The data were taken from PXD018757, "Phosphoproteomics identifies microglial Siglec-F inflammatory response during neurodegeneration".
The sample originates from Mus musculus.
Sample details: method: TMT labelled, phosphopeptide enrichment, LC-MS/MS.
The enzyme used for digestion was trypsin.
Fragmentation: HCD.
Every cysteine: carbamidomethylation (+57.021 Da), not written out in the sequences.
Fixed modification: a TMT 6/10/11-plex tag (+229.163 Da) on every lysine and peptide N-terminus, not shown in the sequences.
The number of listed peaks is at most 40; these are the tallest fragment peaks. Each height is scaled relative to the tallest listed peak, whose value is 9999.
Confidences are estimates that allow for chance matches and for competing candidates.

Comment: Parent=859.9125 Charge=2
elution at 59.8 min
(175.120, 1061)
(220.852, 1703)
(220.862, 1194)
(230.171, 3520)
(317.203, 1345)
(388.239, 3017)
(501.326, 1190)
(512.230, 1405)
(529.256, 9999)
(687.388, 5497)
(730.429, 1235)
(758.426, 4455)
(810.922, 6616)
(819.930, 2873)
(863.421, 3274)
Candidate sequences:
1. SALGEAPPGT[Phospho]PPCR: almost certain, 99%
Modifications: phosphorylation on T10; Formula: C67[13C]4H117N19[15N]O25PS; Monoisotopic mass: 1717.8062 Da; Cleavages seen: 7 of 13
Labelled peaks:
(175.120, 1061) "y1"
(220.852, 1703) "?"
(220.862, 1194) "?"
(230.171, 3520) "tag ion"
(317.203, 1345) "b1"
(388.239, 3017) "b2"
(501.326, 1190) "b3"
(512.230, 1405) "y4-NH3"
(529.256, 9999) "y4"
(687.388, 5497) "b5"
(730.429, 1235) "a6"
(758.426, 4455) "b6"
(810.922, 6616) "precursor-H3PO4^2"
(819.930, 2873) "?"
(863.421, 3274) "y8-H3PO4"